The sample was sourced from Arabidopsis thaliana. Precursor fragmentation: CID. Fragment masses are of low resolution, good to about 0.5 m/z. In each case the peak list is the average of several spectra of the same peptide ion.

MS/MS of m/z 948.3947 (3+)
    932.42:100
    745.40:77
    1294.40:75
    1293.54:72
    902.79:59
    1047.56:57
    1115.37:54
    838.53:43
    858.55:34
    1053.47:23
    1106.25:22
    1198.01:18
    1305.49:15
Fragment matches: 745.40 = y7, 1293.54 = b10, 1305.49 = y12-NH3, 1106.25 = y19++ or b18-NH3++
Peptide call: [+28.0313]-IPEPS[+79.9663]VHS[+79.9663]EEEVFEDGEEIDGGVR
How sure: 60%